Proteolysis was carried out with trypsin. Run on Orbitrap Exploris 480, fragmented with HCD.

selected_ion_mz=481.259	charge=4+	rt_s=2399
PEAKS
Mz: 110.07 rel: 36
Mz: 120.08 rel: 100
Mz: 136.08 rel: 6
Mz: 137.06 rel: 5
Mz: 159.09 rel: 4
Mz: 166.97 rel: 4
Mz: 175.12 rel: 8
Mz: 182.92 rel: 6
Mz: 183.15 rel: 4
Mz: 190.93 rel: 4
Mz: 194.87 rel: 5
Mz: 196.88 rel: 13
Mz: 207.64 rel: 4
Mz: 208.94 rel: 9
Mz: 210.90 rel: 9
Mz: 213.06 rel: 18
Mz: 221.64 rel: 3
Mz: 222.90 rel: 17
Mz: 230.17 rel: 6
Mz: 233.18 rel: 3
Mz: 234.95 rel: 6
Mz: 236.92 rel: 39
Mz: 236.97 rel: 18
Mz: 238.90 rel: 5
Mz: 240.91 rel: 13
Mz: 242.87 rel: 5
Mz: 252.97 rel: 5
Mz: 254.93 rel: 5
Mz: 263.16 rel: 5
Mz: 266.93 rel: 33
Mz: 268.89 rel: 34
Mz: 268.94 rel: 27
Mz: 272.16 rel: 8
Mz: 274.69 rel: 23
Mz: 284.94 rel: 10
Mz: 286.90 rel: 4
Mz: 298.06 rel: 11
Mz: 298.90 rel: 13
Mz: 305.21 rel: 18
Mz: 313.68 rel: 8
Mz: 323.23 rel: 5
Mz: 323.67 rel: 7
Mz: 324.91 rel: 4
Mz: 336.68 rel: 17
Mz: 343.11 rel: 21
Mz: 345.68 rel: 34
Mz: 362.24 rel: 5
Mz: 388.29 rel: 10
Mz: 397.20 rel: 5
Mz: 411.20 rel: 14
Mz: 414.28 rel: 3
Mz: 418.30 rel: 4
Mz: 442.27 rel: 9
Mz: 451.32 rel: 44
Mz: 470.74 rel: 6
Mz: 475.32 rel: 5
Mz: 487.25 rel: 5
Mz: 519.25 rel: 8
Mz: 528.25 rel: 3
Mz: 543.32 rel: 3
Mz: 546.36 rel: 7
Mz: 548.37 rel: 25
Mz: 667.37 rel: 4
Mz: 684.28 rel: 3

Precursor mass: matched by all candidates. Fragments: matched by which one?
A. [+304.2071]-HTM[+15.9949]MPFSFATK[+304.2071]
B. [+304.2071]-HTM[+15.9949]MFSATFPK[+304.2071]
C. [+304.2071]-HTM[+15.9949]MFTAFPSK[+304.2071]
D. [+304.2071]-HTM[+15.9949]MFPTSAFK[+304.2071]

B ([+304.2071]-HTM[+15.9949]MFSATFPK[+304.2071]). Matched ions (b and y): 7 for A, 10 for B, 7 for C and 7 for D.

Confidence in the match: 0.90
Alternative assignments: [+304.2071]-HTMM[+15.9949]FSATFPK[+304.2071] - 0.05
Fragment matches (first sequence):
120.08,imm(F)
451.32,y1
110.07,imm(H)
345.68,b3^2
548.37,y2
274.69,y2^2
305.21,cleaved tag
336.68,b3-H2O^2
411.20,b4^2
442.27,b1
519.25,b6-H2O^2
272.16,b2^2
263.16,b2-H2O^2
221.64,b1^2
543.32,b2
414.28,a1
528.25,b6^2